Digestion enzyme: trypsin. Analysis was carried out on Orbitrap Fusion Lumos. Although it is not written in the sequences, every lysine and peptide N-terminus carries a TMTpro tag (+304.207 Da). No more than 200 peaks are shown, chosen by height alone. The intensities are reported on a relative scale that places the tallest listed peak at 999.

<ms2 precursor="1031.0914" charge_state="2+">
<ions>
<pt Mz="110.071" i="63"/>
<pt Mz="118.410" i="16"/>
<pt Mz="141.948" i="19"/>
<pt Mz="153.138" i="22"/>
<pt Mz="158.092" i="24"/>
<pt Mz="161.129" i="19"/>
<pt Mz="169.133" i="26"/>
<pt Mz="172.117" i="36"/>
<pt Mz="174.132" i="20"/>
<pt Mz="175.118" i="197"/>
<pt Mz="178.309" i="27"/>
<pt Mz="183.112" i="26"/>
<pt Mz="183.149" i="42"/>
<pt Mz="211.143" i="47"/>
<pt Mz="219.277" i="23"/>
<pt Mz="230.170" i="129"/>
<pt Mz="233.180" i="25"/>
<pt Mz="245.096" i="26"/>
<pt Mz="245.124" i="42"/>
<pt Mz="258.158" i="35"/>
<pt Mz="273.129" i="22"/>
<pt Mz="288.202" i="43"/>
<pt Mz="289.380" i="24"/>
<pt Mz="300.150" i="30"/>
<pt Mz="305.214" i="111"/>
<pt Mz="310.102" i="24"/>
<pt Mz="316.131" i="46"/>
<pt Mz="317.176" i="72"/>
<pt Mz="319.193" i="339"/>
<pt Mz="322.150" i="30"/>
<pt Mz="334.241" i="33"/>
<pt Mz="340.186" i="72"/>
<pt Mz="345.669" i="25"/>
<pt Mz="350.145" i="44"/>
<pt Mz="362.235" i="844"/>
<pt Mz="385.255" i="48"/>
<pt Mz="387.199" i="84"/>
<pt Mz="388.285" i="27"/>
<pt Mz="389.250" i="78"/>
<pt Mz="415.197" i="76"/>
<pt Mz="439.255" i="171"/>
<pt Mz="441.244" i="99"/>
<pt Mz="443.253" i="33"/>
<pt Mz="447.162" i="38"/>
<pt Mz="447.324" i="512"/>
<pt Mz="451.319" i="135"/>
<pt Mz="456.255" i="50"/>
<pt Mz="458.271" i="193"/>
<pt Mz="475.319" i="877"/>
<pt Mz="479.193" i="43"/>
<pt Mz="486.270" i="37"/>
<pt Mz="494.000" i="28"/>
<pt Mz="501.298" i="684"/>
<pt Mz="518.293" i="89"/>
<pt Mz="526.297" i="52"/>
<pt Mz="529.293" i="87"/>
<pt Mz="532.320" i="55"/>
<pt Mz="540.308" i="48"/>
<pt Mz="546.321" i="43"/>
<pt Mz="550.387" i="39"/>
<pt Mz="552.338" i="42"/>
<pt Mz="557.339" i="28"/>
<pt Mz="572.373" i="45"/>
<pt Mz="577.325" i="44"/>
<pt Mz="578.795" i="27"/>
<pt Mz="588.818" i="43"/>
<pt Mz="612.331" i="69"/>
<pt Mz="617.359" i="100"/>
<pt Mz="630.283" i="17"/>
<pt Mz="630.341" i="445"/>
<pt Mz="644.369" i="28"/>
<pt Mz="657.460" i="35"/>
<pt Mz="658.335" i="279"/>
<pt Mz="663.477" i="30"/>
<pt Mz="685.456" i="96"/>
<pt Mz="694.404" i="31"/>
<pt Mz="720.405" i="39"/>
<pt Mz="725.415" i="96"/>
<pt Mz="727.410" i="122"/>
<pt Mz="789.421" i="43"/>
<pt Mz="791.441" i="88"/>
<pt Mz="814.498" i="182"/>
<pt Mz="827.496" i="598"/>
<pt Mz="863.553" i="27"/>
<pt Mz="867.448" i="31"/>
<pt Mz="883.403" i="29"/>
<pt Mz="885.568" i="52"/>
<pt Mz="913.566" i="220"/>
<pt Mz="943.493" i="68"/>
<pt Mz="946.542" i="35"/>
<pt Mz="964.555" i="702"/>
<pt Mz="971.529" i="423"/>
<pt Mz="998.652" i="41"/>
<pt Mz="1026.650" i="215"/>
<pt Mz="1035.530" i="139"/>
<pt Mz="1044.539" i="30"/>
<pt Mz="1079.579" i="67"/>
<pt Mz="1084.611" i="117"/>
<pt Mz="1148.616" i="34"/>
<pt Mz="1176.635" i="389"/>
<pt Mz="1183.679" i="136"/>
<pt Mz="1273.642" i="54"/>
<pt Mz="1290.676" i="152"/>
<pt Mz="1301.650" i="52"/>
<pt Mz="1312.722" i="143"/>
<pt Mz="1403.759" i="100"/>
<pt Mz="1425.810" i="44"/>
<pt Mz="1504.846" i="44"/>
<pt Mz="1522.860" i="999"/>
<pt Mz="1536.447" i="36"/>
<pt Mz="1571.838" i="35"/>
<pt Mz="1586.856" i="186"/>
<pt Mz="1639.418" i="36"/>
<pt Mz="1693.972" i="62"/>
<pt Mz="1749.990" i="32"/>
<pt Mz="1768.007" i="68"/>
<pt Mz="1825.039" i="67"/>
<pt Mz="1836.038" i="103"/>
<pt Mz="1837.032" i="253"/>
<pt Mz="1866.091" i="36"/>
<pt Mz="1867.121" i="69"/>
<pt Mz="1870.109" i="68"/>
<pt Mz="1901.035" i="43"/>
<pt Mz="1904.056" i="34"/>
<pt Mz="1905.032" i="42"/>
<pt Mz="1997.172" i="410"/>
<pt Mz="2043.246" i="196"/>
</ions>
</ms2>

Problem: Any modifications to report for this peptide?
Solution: Yes, it is modified: oxidation on M9.

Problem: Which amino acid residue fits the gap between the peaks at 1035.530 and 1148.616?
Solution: The peaks are 113.086 apart, matching leucine or isoleucine (L/I) with residue mass 113.084.

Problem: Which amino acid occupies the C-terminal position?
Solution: It is arginine (R).

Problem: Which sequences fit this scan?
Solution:
1. GIPIEVIPM[Oxidation]AYVPVSR | very strong, 99%

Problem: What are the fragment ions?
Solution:
m/z 158.092: y1-NH3
m/z 175.118: y1
m/z 245.124: y2-NH3
m/z 305.214: cleaved tag
m/z 316.131: internal PM[Oxidation]A
m/z 334.241: a1
m/z 340.186: internal PIE
m/z 362.235: b1
m/z 439.255: internal PIEV
m/z 441.244: y4-NH3
m/z 447.324: a2
m/z 458.271: y4
m/z 475.319: b2
m/z 479.193: internal PM[Oxidation]AY
m/z 540.308: y5-NH3
m/z 552.338: internal PIEVI
m/z 557.339: y5
m/z 572.373: b3
m/z 657.460: a4
m/z 685.456: b4
m/z 720.405: y6
m/z 791.441: y7
m/z 814.498: b5
m/z 885.568: a6
m/z 913.566: b6
m/z 971.529: y9-CH4SO
m/z 998.652: a7
m/z 1026.650: b7
m/z 1035.530: y9
m/z 1084.611: y10-CH4SO
m/z 1148.616: y10
m/z 1183.679: y11-CH4SO
m/z 1312.722: y12-CH4SO
m/z 1425.810: y13-CH4SO
m/z 1504.846: b11
m/z 1522.860: y14-CH4SO
m/z 1586.856: y14

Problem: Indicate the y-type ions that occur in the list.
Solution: y1, y4, y5, y6, y7, y9, y10 and y14.